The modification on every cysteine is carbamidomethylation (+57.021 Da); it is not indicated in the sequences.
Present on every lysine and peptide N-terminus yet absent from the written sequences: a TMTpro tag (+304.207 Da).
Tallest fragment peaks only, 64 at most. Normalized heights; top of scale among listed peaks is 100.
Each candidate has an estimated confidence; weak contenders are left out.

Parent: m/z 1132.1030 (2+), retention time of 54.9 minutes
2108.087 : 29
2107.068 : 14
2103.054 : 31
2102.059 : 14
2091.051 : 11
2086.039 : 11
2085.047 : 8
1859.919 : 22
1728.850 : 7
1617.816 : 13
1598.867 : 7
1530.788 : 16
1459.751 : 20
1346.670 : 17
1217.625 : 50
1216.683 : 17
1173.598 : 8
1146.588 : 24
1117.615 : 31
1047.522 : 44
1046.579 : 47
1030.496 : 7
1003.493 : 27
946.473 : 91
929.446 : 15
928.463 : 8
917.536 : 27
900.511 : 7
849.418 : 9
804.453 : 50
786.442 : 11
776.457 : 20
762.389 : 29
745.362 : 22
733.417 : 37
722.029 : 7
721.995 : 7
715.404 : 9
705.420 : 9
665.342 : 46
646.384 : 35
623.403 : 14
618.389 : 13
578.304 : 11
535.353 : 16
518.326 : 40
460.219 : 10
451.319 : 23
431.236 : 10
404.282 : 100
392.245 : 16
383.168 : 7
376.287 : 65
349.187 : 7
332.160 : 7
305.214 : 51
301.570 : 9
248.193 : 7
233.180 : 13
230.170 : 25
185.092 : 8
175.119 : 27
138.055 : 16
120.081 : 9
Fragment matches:
Imm-F: 120.081
y1: 175.119
internal PS: 185.092
whole tag: 305.214
internal PSF: 332.160
a1: 376.287
b1: 404.282
y3: 431.236
internal PSFQ: 460.219
b2: 518.326
y4: 578.304
a3: 618.389
b3: 646.384
y5: 665.342
a4: 705.420
b4-H2O: 715.404
b4: 733.417
y6-NH3: 745.362
y6: 762.389
a5: 776.457
b5-H2O: 786.442
b5: 804.453
y7: 849.418
b6-NH3: 900.511
b6: 917.536
y8-H2O: 928.463
y8-NH3: 929.446
y8: 946.473
y9-NH3: 1030.496
b7: 1046.579
y9: 1047.522
b8: 1117.615
y10: 1146.588
b9: 1216.683
y11: 1217.625
y12: 1346.670
y13: 1459.751
y14: 1530.788
b13: 1598.867
y15: 1617.816
y16-NH3: 1728.850
y17: 1859.919
Top candidate: VNQSALEAVTPSPSFQQR 99%
PTMs: only the fixed ones
Elemental formula: C92[13C]7H160N26[15N]2O32
Monoisotopic mass: 2262.1929 Da
Precursor error: -0.6 ppm
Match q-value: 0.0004
Species: Rattus norvegicus
Measured neutral mass: 2262.191 Da

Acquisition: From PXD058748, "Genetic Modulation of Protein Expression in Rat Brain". This one is from Rattus norvegicus. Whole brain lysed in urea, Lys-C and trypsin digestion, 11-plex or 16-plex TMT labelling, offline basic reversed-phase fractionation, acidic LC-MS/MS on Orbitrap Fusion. Experimental condition: material: whole brain. The digest was prepared with trypsin. The mass spectrometer used was Orbitrap Fusion, with HCD as the fragmentation method.